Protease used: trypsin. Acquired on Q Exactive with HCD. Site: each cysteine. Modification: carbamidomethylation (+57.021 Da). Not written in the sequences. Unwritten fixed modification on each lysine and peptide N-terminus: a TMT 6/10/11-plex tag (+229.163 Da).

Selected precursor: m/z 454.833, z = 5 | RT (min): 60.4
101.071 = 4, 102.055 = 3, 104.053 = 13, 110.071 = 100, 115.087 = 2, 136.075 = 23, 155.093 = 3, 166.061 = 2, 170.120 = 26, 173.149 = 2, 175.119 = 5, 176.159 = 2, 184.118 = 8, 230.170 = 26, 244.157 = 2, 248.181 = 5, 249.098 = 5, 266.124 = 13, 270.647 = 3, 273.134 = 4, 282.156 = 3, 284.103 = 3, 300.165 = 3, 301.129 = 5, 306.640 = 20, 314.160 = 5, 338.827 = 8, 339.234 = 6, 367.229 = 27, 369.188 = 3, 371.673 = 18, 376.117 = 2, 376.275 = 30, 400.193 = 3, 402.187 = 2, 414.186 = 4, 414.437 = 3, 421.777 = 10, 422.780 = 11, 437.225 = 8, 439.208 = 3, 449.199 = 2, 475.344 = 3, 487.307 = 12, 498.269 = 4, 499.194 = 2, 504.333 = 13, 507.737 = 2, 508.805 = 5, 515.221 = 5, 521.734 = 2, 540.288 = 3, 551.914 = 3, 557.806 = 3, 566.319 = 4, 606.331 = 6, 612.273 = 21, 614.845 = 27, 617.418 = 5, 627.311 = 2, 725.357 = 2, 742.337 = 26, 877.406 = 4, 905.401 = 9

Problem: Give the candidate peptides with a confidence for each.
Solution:
#1 HMEDYHPDRQDIQK - 99%

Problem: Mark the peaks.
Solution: Q immonium = 101.071, E immonium = 102.055, M immonium = 104.053, H immonium = 110.071, Y immonium = 136.075, b1(2+) = 184.118, whole tag = 230.170, y2-NH3(2+) = 244.157, internal YH-CO = 273.134, internal YH = 301.129, b3(2+) = 314.160, a1 = 339.234, b1 = 367.229, internal PDR = 369.188, b4(2+) = 371.673, internal MED = 376.117, y1 = 376.275, internal DRQ = 400.193, y2-NH3 = 487.307, b2 = 498.269, y2 = 504.333, y6(2+) = 508.805, internal DRQD = 515.221, b6(2+) = 521.734, b11(3+) = 551.914, y7-NH3(2+) = 557.806, y7(2+) = 566.319, y8-NH3(2+) = 606.331, internal PDRQD = 612.273, y8(2+) = 614.845, y3 = 617.418, b3 = 627.311, internal PDRQDI = 725.357, b4 = 742.337, a5 = 877.406, b5 = 905.401

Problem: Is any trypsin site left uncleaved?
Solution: Yes; the enzyme missed 1, after R9.

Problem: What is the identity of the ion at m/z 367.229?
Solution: m/z 367.229 is labelled b1, which refers to the first residue (H), charge 1+.

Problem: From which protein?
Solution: Rho guanine nucleotide exchange factor 7 (Arhgef7, Q9ES28), residues 402 to 415.